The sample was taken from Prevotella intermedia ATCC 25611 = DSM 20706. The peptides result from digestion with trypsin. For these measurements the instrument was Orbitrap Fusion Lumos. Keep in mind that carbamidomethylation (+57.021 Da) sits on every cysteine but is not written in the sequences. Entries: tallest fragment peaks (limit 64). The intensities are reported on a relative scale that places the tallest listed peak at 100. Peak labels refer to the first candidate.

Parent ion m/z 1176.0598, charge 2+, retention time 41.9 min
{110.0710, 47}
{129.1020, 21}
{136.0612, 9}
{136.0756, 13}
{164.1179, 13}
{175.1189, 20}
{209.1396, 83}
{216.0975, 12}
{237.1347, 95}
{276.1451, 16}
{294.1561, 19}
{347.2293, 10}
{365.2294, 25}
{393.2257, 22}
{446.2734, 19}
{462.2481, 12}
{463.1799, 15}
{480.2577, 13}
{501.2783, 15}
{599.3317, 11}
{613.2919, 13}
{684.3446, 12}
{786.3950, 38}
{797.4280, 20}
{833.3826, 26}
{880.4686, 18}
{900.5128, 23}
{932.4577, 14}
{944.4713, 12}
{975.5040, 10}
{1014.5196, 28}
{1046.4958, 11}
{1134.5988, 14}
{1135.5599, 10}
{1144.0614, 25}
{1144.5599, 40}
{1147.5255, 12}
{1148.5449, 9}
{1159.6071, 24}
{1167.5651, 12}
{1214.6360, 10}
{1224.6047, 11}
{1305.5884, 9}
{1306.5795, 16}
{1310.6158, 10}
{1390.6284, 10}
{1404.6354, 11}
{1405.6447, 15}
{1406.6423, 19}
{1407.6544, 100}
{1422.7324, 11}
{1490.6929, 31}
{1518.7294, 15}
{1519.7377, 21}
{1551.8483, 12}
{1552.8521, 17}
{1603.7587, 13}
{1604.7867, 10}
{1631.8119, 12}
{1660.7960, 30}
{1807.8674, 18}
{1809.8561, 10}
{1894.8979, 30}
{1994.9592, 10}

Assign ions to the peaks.
1407.6544 y12 | 237.1347 b2 | 209.1396 a2 | 110.0710 H immonium | 1144.5599 parent-CH4SO 2+ M+1 | 1490.6929 y13-CH4SO | 1894.8979 y17-CH4SO | 1660.7960 y15-CH4SO | 833.3826 y7 | 1144.0614 parent-CH4SO 2+ | 365.2294 a4 | 393.2257 b4 | 1519.7377 b14 M+1 | 175.1189 y1 | 797.4280 b8 | 294.1561 b3 | 880.4686 b9-CH4SO | 1807.8674 b17-H2O | 276.1451 b3-H2O | 1518.7294 b14 | 932.4577 y8 | 480.2577 b5 | 136.0756 Y immonium | 613.2919 y5 | 944.4713 b9 | 462.2481 b5-H2O | 684.3446 b7 | 1167.5651 parent-NH3 2+ | 1147.5255 y10 | 216.0975 internal TN | 1046.4958 y9 | 1310.6158 y11 | 1390.6284 y12-NH3

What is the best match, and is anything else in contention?
HVGVSFGLM[Oxidation]PYTNVGYSYTSR (0.99)
Probably co-isolated: VVNNNLLYHASIPLNEDGTLR (2+, m/z 1176.62): 446.2734 y4 | 1014.5196 y9 | 1214.6360 y11 | 1422.7324 y13